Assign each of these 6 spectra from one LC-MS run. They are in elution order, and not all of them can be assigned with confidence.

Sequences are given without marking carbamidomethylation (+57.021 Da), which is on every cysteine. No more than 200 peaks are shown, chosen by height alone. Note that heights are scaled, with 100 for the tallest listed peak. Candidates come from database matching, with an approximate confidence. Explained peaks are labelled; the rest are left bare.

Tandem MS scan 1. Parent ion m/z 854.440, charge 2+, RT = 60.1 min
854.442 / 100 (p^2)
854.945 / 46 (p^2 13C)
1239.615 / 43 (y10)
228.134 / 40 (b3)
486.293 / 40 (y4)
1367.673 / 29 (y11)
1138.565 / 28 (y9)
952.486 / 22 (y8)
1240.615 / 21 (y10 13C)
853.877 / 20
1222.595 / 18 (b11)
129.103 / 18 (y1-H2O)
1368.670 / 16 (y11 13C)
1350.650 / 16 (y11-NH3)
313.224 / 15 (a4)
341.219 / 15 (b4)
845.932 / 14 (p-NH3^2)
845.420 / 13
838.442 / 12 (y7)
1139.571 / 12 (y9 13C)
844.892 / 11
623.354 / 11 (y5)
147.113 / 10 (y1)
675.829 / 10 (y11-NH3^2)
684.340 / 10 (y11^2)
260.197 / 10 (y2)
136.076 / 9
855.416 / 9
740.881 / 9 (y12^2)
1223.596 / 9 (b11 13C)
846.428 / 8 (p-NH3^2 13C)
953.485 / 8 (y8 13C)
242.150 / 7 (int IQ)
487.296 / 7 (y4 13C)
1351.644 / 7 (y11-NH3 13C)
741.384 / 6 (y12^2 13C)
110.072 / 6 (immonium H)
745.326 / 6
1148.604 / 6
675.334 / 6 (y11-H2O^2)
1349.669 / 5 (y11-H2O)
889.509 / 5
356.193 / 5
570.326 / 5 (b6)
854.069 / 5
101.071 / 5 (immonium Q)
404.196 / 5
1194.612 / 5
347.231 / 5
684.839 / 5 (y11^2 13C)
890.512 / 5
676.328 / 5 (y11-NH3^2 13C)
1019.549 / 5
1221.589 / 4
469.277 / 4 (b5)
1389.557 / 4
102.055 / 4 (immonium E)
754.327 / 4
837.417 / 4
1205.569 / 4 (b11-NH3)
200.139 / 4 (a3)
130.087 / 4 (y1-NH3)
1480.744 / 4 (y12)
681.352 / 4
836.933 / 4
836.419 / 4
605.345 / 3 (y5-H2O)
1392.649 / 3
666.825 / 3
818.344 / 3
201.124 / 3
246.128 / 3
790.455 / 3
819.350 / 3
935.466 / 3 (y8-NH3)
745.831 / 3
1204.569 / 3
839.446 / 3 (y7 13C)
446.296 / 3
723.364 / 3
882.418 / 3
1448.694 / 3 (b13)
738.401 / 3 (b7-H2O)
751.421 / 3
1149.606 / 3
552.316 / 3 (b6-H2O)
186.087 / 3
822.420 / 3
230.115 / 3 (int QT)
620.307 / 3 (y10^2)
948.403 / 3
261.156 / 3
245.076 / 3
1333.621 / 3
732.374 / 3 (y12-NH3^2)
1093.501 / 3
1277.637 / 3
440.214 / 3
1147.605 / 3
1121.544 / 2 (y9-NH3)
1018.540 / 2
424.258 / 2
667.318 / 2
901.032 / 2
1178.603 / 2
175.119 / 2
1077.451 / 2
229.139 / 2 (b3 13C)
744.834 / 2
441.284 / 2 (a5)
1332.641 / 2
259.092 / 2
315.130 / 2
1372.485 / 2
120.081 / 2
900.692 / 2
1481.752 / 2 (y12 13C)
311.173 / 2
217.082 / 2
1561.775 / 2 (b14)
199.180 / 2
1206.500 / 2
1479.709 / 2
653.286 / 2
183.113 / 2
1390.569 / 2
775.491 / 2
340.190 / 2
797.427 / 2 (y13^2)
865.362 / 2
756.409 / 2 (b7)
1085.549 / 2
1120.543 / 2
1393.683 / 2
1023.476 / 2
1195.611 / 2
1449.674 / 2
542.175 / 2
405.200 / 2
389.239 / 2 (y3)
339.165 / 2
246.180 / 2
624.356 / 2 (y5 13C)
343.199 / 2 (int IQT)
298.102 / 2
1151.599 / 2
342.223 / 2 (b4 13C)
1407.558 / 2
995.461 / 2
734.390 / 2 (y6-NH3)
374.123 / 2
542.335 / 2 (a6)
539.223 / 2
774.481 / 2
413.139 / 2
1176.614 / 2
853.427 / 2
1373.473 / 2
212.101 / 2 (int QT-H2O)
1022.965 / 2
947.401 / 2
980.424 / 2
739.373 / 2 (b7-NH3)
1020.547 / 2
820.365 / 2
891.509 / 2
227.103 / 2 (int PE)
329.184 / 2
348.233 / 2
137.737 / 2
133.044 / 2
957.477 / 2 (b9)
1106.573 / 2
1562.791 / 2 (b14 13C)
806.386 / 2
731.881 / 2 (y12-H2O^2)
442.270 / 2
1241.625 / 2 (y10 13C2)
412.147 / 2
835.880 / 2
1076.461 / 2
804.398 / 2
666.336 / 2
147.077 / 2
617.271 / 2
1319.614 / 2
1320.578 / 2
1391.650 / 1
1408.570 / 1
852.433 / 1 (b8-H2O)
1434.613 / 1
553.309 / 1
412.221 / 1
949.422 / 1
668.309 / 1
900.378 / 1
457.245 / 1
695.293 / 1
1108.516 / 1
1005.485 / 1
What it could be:
1. GGLIQTWNSQHPELK (confidence 0.99)
Explained intensity: 67%
Observed mass: 1706.865 Da

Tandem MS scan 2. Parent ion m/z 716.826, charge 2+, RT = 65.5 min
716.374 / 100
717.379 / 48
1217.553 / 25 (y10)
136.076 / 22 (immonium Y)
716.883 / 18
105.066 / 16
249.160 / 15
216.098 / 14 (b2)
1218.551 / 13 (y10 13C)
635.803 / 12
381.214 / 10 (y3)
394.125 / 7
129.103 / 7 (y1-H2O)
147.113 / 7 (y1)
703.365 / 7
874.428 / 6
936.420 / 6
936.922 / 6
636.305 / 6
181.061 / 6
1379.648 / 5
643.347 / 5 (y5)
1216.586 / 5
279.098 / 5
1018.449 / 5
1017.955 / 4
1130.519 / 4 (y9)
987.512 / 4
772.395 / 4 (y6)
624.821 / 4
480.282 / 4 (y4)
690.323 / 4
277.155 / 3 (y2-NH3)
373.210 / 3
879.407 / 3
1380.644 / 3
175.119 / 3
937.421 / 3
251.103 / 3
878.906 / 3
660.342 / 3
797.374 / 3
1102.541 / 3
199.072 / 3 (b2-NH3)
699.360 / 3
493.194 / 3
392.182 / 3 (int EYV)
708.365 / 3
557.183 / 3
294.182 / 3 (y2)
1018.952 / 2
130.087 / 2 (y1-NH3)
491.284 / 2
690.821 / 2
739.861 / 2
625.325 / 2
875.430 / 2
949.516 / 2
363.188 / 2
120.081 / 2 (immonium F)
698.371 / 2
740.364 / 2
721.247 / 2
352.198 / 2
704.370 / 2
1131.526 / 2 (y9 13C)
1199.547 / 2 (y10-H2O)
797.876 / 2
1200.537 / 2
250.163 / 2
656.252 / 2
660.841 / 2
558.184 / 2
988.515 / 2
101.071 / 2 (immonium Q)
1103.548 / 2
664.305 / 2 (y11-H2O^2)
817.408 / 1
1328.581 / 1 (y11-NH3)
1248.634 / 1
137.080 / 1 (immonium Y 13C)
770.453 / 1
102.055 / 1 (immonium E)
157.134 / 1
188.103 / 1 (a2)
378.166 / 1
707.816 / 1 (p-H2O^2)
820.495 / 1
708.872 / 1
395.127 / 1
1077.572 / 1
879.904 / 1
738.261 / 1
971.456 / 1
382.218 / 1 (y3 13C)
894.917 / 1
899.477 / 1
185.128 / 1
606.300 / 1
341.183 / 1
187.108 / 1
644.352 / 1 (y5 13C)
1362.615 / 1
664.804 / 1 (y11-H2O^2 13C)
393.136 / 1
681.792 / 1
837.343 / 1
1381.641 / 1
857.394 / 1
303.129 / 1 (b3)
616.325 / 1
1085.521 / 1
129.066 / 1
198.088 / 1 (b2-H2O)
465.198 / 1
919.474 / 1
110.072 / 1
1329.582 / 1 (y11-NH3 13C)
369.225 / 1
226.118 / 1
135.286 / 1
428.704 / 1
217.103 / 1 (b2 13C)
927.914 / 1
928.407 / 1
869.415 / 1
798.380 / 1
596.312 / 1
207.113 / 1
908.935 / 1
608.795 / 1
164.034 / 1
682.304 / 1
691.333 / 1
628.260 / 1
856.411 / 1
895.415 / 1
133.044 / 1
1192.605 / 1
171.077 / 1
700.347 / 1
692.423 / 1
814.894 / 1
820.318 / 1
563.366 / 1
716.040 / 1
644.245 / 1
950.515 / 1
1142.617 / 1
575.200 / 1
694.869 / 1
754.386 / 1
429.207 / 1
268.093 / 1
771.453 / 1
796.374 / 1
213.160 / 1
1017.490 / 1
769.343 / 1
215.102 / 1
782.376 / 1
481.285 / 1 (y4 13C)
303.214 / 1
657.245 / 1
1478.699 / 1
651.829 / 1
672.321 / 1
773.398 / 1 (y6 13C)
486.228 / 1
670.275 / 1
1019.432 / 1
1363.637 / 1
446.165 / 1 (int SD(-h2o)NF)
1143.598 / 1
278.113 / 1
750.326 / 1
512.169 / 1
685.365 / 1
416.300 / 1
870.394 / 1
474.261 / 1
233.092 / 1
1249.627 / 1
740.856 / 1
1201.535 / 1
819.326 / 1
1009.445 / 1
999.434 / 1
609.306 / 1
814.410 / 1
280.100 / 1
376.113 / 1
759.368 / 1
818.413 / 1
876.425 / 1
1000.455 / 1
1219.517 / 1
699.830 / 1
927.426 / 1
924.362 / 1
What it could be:
1. SQSD(-h2o)NFEYVSFK (confidence 0.85)
Explained intensity: 25%
Observed mass: 1431.637 Da

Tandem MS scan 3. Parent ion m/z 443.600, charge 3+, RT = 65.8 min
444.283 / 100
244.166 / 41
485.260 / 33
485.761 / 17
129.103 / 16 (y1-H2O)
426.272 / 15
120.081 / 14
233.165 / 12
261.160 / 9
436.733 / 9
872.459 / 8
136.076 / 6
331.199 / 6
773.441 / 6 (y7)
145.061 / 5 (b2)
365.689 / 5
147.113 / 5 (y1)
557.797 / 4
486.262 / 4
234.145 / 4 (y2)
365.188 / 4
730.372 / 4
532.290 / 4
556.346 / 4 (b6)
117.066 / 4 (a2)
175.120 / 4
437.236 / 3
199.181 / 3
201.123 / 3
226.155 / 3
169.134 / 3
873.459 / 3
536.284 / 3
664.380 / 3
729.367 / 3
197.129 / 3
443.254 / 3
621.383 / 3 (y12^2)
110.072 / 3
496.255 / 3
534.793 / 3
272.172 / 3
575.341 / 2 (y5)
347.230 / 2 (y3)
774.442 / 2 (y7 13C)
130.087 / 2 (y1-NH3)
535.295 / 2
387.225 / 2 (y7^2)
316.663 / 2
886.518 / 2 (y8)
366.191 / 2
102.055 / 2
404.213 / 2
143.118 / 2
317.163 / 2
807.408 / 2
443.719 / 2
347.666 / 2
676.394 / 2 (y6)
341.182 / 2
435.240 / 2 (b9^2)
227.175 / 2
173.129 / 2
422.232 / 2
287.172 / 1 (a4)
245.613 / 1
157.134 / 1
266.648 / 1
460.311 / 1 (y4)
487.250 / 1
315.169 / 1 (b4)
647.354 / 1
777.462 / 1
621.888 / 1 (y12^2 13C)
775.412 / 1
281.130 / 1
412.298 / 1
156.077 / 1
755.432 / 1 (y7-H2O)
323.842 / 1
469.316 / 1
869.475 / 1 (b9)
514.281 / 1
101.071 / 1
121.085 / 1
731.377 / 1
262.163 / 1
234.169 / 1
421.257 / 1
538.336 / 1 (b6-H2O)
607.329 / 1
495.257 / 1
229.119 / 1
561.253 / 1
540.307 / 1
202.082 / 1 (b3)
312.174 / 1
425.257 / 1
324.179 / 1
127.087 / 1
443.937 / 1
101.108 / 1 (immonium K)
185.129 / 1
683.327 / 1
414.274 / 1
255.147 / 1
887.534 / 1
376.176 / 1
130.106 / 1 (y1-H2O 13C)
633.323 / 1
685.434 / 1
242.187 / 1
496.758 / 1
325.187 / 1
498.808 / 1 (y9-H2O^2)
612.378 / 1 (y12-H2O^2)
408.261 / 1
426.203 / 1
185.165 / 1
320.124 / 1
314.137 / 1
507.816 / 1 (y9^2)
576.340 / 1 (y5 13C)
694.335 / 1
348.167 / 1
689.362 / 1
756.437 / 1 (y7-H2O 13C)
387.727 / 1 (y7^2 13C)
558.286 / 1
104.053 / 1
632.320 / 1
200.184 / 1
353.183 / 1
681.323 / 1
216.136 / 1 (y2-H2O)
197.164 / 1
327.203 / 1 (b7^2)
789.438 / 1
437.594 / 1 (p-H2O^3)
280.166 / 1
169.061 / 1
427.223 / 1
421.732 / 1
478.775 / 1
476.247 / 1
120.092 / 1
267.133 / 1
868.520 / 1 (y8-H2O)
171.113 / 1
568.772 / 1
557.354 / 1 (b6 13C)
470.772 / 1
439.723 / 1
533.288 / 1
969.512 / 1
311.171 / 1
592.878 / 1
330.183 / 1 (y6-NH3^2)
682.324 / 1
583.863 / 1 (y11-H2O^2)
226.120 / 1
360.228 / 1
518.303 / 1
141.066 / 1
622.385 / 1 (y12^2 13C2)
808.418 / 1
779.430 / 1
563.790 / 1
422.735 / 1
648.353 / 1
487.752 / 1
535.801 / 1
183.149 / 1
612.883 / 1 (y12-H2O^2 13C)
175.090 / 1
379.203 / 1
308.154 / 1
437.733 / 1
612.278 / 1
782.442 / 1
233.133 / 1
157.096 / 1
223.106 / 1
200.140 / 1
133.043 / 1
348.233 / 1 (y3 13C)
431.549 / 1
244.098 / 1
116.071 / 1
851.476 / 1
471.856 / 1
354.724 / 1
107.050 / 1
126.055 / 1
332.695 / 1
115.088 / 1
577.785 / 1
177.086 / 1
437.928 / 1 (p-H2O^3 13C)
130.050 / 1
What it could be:
1. SGGIKLPTDIISK (confidence 0.99)
Explained intensity: 16%
Observed mass: 1327.778 Da

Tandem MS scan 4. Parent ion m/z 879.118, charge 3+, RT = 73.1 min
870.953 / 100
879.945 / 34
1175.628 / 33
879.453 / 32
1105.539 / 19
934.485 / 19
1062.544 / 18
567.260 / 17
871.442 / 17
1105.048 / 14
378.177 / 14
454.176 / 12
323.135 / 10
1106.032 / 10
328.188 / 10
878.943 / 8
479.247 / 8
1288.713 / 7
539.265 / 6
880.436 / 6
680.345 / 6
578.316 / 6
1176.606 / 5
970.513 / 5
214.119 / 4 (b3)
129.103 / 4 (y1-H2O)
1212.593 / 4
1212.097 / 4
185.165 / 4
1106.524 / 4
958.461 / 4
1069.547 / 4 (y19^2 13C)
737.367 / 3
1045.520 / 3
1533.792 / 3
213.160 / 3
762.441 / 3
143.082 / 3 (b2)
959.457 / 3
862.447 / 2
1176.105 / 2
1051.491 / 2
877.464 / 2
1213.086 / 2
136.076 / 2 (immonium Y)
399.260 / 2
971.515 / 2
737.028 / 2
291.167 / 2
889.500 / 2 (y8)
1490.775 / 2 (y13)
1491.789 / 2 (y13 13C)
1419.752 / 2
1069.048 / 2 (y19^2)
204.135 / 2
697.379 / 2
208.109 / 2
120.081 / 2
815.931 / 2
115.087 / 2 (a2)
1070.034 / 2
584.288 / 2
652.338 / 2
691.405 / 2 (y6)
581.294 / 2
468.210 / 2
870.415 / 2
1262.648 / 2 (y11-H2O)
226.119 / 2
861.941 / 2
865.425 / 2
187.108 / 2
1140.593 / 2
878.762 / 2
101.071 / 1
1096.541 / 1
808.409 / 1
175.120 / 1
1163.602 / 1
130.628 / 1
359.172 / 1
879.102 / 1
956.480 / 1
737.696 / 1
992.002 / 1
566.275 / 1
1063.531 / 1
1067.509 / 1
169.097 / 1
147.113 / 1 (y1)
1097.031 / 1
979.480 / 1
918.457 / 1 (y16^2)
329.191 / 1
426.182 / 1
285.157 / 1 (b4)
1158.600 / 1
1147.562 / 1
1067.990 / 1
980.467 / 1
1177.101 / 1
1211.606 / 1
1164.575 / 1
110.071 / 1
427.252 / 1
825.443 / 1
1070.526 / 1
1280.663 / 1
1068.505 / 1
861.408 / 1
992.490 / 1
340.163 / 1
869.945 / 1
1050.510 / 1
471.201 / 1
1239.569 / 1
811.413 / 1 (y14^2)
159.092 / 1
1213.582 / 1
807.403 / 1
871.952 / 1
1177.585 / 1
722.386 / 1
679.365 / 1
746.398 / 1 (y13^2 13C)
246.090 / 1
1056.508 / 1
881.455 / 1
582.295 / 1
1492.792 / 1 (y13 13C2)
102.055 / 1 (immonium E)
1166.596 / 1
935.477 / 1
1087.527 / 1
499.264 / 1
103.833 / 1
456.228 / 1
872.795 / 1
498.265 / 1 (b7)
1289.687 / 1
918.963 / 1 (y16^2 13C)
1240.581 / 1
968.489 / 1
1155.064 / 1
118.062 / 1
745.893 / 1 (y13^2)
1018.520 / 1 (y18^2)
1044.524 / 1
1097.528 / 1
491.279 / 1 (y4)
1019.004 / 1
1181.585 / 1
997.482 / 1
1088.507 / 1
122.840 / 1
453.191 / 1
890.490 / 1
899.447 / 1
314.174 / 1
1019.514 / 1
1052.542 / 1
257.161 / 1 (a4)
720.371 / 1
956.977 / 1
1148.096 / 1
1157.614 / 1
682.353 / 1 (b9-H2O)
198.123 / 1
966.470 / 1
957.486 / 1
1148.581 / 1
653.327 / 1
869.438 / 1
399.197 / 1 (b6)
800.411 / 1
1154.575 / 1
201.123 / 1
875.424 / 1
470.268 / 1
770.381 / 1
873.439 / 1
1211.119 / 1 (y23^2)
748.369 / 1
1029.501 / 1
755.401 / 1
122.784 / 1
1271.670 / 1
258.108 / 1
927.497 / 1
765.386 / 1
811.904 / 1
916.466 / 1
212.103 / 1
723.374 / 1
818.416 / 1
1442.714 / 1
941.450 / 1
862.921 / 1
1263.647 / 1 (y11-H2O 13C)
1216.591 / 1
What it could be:
1. AAAAGGVTTVVDMPLNNYPTTVSKEK via the M+1 peak (confidence 0.30)
Observed mass: 2634.332 Da (M+1 peak)

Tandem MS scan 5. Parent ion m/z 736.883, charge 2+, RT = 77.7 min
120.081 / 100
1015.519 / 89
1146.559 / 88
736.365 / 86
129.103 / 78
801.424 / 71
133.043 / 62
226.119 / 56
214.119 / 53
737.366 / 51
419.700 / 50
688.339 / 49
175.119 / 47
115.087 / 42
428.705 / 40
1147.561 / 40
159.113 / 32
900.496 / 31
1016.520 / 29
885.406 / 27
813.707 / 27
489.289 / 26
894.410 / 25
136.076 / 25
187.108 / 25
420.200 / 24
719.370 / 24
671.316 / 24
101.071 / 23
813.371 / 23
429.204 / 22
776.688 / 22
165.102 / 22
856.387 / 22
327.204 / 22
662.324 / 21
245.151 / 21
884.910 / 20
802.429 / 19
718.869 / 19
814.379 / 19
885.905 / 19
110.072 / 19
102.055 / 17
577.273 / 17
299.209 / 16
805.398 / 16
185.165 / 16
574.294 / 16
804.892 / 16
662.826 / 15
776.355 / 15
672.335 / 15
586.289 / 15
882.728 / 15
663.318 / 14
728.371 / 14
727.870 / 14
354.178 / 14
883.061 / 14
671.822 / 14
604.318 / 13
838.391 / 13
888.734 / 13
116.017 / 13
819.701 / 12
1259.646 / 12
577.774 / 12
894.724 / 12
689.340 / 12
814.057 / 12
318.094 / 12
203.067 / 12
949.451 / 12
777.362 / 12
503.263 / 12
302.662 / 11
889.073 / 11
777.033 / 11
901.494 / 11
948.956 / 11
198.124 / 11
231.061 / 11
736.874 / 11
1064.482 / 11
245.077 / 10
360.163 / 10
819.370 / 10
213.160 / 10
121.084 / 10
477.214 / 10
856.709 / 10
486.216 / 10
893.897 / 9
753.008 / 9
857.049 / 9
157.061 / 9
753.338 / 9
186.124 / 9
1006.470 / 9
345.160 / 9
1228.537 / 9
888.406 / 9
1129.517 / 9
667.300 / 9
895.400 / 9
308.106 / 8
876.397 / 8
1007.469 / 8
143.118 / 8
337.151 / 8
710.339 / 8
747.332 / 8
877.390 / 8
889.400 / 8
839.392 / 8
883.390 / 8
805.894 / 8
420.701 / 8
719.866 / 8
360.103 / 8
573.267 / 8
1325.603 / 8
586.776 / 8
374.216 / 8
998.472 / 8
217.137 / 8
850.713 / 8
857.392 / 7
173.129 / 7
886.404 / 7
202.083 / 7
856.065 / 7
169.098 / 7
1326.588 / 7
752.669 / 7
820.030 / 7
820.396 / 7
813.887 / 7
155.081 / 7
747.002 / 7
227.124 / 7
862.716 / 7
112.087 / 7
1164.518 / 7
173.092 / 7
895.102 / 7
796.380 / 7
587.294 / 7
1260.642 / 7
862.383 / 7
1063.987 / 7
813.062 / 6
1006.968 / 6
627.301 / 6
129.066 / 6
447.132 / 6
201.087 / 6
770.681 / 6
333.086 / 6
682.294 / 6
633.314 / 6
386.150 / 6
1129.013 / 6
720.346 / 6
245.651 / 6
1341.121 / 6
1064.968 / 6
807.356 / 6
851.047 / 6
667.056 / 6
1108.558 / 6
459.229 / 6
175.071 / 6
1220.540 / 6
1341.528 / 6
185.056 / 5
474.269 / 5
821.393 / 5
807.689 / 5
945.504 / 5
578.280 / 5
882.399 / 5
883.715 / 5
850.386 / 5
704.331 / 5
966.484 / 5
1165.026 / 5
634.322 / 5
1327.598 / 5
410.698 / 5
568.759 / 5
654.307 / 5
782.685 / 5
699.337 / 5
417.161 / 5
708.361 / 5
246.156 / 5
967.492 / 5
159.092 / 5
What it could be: unassigned
Observed mass: 1471.751 Da

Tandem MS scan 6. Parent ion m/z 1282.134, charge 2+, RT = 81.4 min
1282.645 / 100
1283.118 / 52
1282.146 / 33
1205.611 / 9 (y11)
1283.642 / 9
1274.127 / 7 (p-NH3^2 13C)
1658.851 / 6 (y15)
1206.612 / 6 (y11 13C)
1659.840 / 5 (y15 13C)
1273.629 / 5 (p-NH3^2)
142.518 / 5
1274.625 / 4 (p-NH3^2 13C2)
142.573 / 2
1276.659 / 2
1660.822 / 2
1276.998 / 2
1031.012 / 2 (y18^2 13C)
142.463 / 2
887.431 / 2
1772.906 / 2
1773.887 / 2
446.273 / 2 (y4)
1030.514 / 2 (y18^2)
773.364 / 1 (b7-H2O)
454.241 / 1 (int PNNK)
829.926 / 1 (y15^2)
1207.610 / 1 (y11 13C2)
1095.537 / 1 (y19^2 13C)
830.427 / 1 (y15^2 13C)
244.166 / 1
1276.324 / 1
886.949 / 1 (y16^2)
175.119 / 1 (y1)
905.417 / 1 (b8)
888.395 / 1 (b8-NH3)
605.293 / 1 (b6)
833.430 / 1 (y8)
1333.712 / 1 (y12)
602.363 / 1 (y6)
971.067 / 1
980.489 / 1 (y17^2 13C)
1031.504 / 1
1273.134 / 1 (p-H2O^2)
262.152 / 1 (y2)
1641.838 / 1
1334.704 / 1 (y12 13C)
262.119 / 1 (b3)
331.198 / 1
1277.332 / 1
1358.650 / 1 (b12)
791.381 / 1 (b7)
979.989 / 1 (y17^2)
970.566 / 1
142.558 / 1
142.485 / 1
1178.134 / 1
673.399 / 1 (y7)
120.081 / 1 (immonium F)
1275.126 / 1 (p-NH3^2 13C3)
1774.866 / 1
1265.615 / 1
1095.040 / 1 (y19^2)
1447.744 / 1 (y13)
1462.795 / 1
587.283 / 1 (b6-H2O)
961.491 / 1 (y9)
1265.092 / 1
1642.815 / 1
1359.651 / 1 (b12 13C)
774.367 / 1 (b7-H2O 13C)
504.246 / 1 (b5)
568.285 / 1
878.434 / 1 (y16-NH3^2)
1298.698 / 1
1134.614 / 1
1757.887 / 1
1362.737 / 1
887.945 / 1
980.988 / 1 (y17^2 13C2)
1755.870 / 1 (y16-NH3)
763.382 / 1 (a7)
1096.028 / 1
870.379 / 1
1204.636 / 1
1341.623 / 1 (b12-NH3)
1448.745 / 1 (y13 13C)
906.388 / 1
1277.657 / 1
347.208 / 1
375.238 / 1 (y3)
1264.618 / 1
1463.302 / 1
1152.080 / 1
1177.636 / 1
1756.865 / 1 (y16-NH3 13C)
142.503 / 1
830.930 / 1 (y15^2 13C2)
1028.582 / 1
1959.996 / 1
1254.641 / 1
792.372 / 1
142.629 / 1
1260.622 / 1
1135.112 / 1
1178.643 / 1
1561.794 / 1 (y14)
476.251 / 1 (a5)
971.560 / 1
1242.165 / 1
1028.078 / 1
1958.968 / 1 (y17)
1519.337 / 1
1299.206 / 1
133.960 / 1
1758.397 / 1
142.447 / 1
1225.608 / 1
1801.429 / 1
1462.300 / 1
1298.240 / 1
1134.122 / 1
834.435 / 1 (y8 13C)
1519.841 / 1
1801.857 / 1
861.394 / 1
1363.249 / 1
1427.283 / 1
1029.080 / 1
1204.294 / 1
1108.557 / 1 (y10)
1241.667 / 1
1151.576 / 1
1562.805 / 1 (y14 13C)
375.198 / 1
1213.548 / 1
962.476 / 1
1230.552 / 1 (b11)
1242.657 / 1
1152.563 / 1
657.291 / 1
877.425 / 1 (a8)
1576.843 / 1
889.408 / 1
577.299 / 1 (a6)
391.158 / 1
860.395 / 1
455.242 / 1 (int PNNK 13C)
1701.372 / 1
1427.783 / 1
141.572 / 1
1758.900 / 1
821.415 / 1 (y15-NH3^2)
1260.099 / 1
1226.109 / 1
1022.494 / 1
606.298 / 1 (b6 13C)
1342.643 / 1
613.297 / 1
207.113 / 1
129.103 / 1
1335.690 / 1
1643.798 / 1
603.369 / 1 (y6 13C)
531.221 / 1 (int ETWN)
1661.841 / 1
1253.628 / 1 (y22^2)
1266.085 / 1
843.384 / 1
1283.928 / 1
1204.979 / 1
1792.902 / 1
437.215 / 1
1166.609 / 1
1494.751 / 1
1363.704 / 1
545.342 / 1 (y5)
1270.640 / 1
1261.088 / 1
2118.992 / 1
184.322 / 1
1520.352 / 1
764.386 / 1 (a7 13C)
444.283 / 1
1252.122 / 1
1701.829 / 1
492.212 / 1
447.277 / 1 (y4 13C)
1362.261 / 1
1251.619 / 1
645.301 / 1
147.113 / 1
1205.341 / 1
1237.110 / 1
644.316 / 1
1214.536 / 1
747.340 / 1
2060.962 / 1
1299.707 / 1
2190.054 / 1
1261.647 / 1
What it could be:
1. GGFIETWNPNNKPFQCAGVALSR (confidence 0.99)
Explained intensity: 25%
Observed mass: 2562.253 Da

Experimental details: Sample conditions: material: tempeh; extract: SDS lysate, S-Trap tryptic peptides. Peptides were produced with trypsin as the protease. MS instrument: Orbitrap Exploris 480 | fragmentation: HCD.